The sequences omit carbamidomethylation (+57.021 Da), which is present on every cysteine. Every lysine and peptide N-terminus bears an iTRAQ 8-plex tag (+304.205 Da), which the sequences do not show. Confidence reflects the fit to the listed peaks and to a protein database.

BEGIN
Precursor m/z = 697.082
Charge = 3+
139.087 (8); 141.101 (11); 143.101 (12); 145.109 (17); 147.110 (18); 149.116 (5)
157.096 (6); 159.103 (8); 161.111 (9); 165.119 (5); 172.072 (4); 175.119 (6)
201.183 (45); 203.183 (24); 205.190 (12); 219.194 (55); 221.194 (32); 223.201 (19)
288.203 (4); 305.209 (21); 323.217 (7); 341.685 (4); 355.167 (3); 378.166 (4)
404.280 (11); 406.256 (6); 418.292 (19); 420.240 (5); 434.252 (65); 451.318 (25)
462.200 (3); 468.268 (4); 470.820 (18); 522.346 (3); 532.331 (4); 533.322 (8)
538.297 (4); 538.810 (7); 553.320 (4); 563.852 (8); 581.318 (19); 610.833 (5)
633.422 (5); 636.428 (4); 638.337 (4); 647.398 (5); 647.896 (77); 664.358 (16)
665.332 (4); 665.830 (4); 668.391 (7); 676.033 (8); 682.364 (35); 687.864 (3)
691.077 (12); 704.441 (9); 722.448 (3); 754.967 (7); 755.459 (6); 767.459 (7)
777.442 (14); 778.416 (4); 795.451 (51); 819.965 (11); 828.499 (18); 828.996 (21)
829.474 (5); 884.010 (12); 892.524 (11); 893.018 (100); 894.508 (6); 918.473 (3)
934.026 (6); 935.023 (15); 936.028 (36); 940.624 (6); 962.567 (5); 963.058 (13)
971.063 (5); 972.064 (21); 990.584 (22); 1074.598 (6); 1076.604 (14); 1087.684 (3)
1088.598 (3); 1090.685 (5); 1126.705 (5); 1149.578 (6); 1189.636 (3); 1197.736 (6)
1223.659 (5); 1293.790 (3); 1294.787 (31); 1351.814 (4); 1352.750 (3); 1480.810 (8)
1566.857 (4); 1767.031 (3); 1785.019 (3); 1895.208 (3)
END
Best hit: EFTLPAGEGKK
Confidence in the match: 99%
PTMs: only the fixed ones
Monoisotopic mass: 2088.2347 Da
Backbone bonds with an ion: 8 of 10
Protein match: NAD-dependent epimerase/dehydratase domain-containing protein (PTTT1_LOCUS29762, A0A8J9TFB8)
Residues: 5-15
Organism: Phaeodactylum tricornutum
Precursor neutral mass: 2088.224 Da
Peaks accounted for:
| m/z | ion |
|---|---|
| 451.318 | y1 |
| 940.624 | y3 |
| 470.820 | y3^2 |
| 1126.705 | y5 |
| 563.852 | y5^2 |
| 1197.736 | y6 |
| 1294.787 | y7 |
| 647.896 | y7^2 |
| 704.441 | y8^2 |
| 754.967 | y9^2 |
| 828.499 | y10^2 |
| 434.252 | b1 |
| 581.318 | b2 |
| 682.364 | b3 |
| 795.451 | b4 |
| 819.965 | b10^2 |
| 664.358 | b3-H2O |
| 777.442 | b4-H2O |
| 406.256 | a1 |
| 553.320 | a2 |
| 767.459 | a4 |
| 691.077 | parent-H2O^3 |
| 305.209 | tag ion |
| 828.996 | y10^2 isotope |

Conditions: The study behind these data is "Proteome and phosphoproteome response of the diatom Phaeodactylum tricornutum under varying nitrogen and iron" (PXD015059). Origin (species): Phaeodactylum tricornutum. Experimental condition: material: cells. Digestion: trypsin. Analysis was carried out on LTQ Orbitrap Velos.